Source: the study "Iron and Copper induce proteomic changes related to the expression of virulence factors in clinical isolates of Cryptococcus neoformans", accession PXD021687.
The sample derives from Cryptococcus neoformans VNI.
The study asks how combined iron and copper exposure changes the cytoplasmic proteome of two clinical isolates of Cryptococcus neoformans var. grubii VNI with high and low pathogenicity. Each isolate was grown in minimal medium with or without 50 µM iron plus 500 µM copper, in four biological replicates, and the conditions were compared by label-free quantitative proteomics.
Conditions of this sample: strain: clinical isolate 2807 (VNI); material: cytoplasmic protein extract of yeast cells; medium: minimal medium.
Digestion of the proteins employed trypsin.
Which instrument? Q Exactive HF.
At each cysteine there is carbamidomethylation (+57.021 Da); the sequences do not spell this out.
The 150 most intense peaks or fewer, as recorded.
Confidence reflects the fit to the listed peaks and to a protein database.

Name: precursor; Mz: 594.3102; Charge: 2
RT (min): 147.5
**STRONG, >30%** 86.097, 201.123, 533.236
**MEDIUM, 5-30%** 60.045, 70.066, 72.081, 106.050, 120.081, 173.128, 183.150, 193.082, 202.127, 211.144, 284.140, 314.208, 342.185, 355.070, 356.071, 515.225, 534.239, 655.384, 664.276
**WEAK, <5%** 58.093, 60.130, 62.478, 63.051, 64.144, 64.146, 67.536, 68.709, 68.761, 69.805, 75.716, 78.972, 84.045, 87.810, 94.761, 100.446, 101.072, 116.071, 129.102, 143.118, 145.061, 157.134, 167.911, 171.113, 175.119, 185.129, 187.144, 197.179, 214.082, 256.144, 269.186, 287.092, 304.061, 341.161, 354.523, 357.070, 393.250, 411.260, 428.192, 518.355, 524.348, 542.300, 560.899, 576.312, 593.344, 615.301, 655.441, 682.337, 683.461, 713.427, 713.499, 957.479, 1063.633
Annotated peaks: 60.045 a1, 70.066 imm(P), 86.097 imm(L/I), 106.050 y1, 145.061 internal GS, 173.128 a2, 183.150 internal IP-CO, 193.082 y2, 201.123 b2, 202.127 b2 13C, 211.144 internal IP, 256.144 internal PW-CO, 284.140 internal PW, 314.208 b3, 341.161 internal PWG, 342.185 internal PIM, 393.250 b4-H2O, 411.260 b4, 428.192 internal PWGS, 515.225 y5-H2O, 524.348 b5, 533.236 y5, 534.239 y5 13C, 655.384 b6, 664.276 y6, 682.337 internal PIMPWG
Candidates:
- SLIPIMPWGSS, 0.99
Elemental formula: C55H86N12O15S
Theoretical neutral mass: 1186.6056 Da
Mass error: +0.2 ppm
Matched intensity: 69%
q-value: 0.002
Cleavage: one end was not made by the enzyme